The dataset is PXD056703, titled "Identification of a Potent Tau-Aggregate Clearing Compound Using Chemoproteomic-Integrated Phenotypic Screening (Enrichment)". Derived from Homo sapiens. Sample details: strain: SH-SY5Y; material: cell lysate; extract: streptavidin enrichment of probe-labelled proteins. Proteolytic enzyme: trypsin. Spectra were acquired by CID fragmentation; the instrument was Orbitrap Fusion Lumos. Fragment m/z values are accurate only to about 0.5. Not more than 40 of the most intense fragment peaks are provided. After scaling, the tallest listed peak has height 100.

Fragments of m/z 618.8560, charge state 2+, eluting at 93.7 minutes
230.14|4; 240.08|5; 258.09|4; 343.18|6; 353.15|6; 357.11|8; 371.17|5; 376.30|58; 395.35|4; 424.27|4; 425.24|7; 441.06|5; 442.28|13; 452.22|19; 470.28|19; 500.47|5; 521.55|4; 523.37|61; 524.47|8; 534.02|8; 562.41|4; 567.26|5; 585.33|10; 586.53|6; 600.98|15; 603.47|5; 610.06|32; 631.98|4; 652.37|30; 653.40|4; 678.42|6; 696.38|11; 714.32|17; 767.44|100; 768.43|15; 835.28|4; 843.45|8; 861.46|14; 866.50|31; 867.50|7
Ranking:
- LGSLVDEFK[TMT6plex] [99%]
Modified residues: a TMT 6/10/11-plex tag on K9; Calculated monoisotopic mass: 1235.6964 Da; Error: +0.8 ppm; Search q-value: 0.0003; Protein match: X-ray repair cross-complementing protein 6 (XRCC6, P12956); Measured neutral mass: 1235.697 Da; Residues the ladder does not order: none
Annotated peaks: a3 = 230.14; b3-H2O = 240.08; b3 = 258.09; b4-H2O = 353.15; b4 = 371.17; y1 = 376.30; a5 = 442.28; b5-H2O = 452.22; b5 = 470.28; y2 = 523.37; y2 M+1 = 524.47; y7++ = 534.02; y8++ = 562.41; b6-H2O = 567.26; b6 = 585.33; prec-H2O++ = 610.06; y3 = 652.37; y3 M+1 = 653.40; b7-H2O = 696.38; b7 = 714.32; y4 = 767.44; y4 M+1 = 768.43; b8-H2O = 843.45; b8 = 861.46; y5 = 866.50; y5 M+1 = 867.50